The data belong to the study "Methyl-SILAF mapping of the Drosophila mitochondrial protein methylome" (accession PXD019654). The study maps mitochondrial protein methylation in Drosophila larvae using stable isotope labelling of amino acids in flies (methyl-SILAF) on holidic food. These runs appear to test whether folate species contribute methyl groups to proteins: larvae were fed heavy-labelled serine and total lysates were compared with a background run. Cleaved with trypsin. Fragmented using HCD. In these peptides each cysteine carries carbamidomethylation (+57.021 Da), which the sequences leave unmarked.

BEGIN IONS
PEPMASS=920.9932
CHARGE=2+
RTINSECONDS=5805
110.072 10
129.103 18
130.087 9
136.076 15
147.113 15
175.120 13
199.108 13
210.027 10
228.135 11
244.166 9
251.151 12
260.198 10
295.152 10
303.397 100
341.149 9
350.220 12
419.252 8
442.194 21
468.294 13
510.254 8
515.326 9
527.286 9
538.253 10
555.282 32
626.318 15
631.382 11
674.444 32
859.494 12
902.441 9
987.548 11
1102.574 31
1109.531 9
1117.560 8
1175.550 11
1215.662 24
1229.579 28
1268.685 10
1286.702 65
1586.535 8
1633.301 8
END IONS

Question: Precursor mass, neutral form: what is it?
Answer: It is 1839.972 Da, since (m/z − 1.00728) × 2 gives that value.

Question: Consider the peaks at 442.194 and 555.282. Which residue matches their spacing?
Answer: The two peaks differ by 113.088; this matches leucine or isoleucine (L/I), residue mass 113.084.

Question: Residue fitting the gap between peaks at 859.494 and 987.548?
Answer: The match is glutamine (Q): gap 128.054, residue mass 128.059.

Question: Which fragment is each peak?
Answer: 147.11 = y1, 260.20 = y2, 631.38 = y5, 859.49 = y7, 987.55 = y8, 1102.57 = y9, 1215.66 = y10, 1286.70 = y11, 199.11 = b2, 442.19 = b4, 555.28 = b5, 626.32 = b6, 129.10 = y1-18, 130.09 = y1-17, 1268.69 = y11-18, 538.25 = b5-17, 527.29 = a5, 228.14 = internal NI, 341.15 = internal PEN

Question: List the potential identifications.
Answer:
1) TPENIAIDQLDKDQIK [99%]

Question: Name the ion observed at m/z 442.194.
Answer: That peak, m/z 442.194, is b4: the first 4 residues (TPEN), charge 1+.

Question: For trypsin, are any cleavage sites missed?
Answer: Yes; the enzyme missed 1, after K12.

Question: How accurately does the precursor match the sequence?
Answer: From the calculated m/z, 920.9862, an error of +7.6 ppm follows.

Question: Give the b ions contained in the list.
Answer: b2, b4, b5 and b6.